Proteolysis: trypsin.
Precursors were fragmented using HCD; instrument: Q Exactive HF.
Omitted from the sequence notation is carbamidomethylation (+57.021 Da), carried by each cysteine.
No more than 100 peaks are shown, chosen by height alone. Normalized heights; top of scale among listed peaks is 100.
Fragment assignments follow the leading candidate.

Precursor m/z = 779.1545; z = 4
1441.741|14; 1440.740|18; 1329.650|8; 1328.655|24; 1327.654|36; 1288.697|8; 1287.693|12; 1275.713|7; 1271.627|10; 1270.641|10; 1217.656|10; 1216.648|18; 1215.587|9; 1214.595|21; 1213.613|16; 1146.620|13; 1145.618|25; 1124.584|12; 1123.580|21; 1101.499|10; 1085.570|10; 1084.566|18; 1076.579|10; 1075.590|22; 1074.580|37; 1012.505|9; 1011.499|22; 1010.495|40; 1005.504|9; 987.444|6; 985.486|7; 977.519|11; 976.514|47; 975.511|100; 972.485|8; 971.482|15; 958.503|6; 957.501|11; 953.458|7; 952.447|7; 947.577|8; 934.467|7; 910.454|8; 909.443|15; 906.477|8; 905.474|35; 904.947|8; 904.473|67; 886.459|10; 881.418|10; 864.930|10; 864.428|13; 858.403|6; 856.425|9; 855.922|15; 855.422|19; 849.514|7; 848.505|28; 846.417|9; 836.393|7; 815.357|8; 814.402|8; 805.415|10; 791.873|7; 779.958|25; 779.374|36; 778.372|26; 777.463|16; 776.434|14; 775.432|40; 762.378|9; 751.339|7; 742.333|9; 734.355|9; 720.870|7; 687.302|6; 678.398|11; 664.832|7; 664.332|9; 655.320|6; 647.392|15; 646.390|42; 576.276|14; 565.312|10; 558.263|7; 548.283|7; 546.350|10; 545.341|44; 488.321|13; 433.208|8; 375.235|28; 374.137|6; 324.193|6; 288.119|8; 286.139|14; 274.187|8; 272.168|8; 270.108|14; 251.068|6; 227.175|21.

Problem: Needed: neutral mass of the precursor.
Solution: 3112.589 Da; that is (m/z − 1.00728) times 4.

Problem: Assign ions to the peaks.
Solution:
mz,ion
274.19,y2
375.24,y3
488.32,y4
545.34,y5
646.39,y6
775.43,y7
904.47,y8
975.51,y9
1074.58,y10
1145.62,y11
1216.65,y12
1287.69,y13
227.18,b2
971.48,b8
1084.57,b9
1213.61,b10
1270.64,b11
1327.65,b12
664.33,b12++
1440.74,b13
720.87,b13++
864.43,b16++
886.46,y8-H2O
957.50,y9-H2O
655.32,b12-H2O++
855.42,b16-H2O++
270.11,int. GET-H2O
288.12,int. GET
647.39,y6 13C
664.83,b12++ 13C
776.43,y7 13C
855.92,b16-H2O++ 13C
856.43,b16-H2O++ 13C2
864.93,b16++ 13C
905.47,y8 13C
906.48,y8 13C2
958.50,y9-H2O 13C
972.49,b8 13C
976.51,y9 13C
977.52,y9 13C2
1075.59,y10 13C
1085.57,b9 13C
1146.62,y11 13C
1217.66,y12 13C
1288.70,y13 13C
1328.66,b12 13C
1329.65,b12 13C2
1441.74,b13 13C

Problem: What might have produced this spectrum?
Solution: ILTVEDHYIEGGIGETVAAAVAEETGITVR
P(correct): 99%
Alternative assignments: n/a

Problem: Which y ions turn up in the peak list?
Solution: y2, y3, y4, y5, y6, y7, y8, y9, y10, y11, y12 and y13.

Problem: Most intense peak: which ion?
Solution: The peak at m/z 975.511 comes from y9, that is, the last 9 residues (AEETGITVR), charge 1+.